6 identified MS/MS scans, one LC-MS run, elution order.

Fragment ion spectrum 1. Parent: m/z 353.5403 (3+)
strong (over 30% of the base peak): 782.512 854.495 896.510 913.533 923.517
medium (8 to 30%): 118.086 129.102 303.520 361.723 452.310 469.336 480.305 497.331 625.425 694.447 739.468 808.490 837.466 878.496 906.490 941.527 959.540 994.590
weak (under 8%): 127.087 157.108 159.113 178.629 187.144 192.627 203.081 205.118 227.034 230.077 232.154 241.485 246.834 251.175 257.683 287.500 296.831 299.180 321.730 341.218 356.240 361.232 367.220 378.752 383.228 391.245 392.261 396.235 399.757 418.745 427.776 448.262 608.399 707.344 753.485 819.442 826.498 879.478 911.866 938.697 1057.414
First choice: RRAIKNDSV
Probability: 0.99
Modifications: none
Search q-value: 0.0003
Annotation:
118.086,y1
205.118,y2
157.108,b2++
192.627,b3++
497.331,b4
625.425,b5
739.468,b6
854.495,b7
941.527,b8
367.220,b3-NH3
480.305,b4-NH3
608.399,b5-NH3
361.232,b6-H2O++
361.723,b6-NH3++
837.466,b7-NH3
418.745,b7-H2O++
923.517,b8-H2O
469.336,a4
826.498,a7
913.533,a8
230.077,int(ND)

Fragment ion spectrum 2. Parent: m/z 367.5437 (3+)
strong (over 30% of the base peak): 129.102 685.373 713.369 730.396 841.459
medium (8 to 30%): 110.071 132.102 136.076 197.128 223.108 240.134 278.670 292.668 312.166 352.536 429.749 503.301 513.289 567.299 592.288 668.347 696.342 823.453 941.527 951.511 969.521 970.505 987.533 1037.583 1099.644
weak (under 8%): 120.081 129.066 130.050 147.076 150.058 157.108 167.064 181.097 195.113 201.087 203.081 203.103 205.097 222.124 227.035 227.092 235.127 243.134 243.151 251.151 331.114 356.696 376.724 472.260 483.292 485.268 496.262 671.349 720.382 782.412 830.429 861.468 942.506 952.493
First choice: RRAEAEKQL
Probability: 0.95
Modifications: none
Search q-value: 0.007
Annotation:
132.102,y1
157.108,b2++
513.289,b4
292.668,b5++
713.369,b6
841.459,b7
969.521,b8
485.268,b8++
243.134,y2-NH3
496.262,b4-NH3
567.299,b5-NH3
696.342,b6-NH3
823.453,b7-H2O
951.511,b8-H2O
952.493,b8-NH3
685.373,a6
941.527,a8
201.087,int(AE)

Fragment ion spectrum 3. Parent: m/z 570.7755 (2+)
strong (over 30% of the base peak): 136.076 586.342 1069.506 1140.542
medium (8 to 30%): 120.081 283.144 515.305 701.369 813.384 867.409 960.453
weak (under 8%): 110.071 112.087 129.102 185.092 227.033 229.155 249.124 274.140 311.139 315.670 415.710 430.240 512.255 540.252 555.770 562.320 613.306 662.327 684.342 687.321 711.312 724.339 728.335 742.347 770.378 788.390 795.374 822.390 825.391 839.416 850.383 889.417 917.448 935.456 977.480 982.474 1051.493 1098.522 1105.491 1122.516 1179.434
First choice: YFEDRRPSA
Probability: 0.99
Modifications: none
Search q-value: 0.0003
Annotation:
274.140,y3
430.240,y4
586.342,y5
701.369,y6
415.710,y7++
977.480,y8
311.139,b2
711.312,b5
867.409,b6
1051.493,b8
684.342,y6-NH3
813.384,y7-NH3
960.453,y8-NH3
850.383,b6-NH3
283.144,a2
839.416,a6
1140.542,precursor
185.092,int(PS)
112.087,R-NH3 immonium
120.081,F immonium
136.076,Y immonium

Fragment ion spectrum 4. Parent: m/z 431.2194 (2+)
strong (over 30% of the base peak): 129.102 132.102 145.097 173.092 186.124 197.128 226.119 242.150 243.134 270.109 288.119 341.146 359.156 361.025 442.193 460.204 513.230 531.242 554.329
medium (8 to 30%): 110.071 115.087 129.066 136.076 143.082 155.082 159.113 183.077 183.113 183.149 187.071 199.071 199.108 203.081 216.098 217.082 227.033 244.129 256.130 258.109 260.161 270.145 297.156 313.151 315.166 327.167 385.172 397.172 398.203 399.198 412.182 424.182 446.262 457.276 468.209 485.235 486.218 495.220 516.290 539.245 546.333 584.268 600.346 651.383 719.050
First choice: TAADTAAQI
Probability: 0.98
Modifications: none
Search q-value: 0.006
Annotation:
132.102,y1
260.161,y2
173.092,b2
244.129,b3
359.156,b4
460.204,b5
531.242,b6
242.150,y2-H2O
243.134,y2-NH3
155.082,b2-H2O
226.119,b3-H2O
341.146,b4-H2O
442.193,b5-H2O
513.230,b6-H2O
584.268,b7-H2O
145.097,a2
115.087,int(AA-CO)
143.082,int(AA)
187.071,int(AD)
199.071,int(DT-H2O)
217.082,int(DT)
258.109,int(AAD)
270.109,int(ADT-H2O)
288.119,int(ADT)

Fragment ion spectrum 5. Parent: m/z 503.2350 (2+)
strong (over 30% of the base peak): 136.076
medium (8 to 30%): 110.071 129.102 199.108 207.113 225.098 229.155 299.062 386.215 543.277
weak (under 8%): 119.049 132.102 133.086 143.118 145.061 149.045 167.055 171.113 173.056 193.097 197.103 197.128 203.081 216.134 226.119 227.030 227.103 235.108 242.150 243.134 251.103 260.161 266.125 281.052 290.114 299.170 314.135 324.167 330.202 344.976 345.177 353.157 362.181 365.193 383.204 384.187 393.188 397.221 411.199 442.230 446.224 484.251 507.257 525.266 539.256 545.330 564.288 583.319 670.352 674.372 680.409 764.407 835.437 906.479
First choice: DGYSVSHQI
Probability: 0.99
Modifications: none
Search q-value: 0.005
Annotation:
132.102,y1
260.161,y2
397.221,y3
484.251,y4
583.319,y5
670.352,y6
173.056,b2
242.150,y2-H2O
243.134,y2-NH3
145.061,a2
324.167,int(VSH)
353.157,int(SHQ)
411.199,int(SVSH)
110.071,H immonium
136.076,Y immonium

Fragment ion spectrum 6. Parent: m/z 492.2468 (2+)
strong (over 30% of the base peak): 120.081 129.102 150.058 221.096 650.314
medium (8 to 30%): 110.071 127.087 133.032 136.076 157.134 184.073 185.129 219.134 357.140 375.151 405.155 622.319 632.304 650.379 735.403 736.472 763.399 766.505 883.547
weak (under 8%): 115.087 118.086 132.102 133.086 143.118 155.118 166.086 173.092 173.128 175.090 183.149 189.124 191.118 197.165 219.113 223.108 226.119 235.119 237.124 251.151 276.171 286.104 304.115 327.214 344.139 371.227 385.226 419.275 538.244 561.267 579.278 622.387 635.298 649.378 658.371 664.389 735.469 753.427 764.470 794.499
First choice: KFTDSAIAM
Probability: 0.95
Modifications: none
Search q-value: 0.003
Annotation:
150.058,y1
221.096,y2
276.171,b2
579.278,b5
650.314,b6
763.399,b7
561.267,b5-H2O
632.304,b6-H2O
622.319,a6
735.403,a7
286.104,int(TDS-H2O)
304.115,int(TDS)
375.151,int(TDSA)
120.081,F immonium

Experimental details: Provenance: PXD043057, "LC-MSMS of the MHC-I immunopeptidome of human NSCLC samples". The sample was obtained from Homo sapiens. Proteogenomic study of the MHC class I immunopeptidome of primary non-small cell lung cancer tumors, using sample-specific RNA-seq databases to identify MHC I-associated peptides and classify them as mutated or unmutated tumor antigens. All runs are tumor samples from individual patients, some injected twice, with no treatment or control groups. Sample details: material: lung tumor tissue; clinical group: non-small cell lung carcinoma; extract: MHC class I immunoprecipitation (W6/32), eluted peptides. Protease digestion: not performed. MS/MS acquired on orbitrap.